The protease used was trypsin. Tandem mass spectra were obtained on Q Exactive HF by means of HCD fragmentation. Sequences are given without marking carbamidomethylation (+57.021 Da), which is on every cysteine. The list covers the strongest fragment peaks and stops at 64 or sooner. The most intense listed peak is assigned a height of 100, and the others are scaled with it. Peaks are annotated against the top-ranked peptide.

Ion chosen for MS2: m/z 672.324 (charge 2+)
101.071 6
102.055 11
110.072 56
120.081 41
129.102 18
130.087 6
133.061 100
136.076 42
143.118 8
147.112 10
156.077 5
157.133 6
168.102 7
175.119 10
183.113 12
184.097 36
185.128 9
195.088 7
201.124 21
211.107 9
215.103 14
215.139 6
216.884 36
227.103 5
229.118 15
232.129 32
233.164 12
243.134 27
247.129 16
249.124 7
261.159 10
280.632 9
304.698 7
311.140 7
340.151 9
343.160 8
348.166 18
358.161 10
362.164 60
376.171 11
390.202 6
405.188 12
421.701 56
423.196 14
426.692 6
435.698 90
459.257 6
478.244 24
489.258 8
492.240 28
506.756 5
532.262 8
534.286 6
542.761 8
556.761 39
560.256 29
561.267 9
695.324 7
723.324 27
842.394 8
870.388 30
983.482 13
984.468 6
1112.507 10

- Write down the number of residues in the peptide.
  Number of residues: 10.

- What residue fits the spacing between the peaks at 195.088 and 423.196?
  Gap: 228.108 | Match: lysine (K) with succinylation | Residue mass: 228.111

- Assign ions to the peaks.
  y1 +N 133.061
y2 +V 232.129
b2 +HG 195.088
b3 +K[+100.0160] 423.196
b4 +H 560.256
b5 +Y 723.324
b5^2+ 362.164
b6 +F 870.388
b6^2+ 435.698
b7^2+ +I 492.240
b8 +E 1112.507
b8^2+ 556.761
y2-NH3 215.103
y3-H2O 343.160
b3-H2O 405.188
b6-H2O^2+ 426.692
a4 532.262
a5 695.324
a6 842.394
int. EV-CO 201.124
int. EV-H2O 211.107
int. IE-CO 215.139
int. EV 229.118
int. FI-CO 233.164
int. IE 243.134
int. FI 261.159
int. YF 311.140
int. FIE 390.202
immonium E 102.055
immonium H 110.072
immonium F 120.081
immonium Y 136.076

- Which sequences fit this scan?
  HGK[+100.0160]HYFIEVN
Posterior probability: 90%

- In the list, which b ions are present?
  b2, b3, b4, b5, b6, b7 and b8.

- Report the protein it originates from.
  Pyruvate carboxylase, mitochondrial (Pc, Q05920), residues 317 to 326; number of other genes with the same peptide: 1.

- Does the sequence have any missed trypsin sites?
  There are none.

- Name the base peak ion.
  The annotation at m/z 133.061 is y1, which stands for the last residue (N), charge 1+.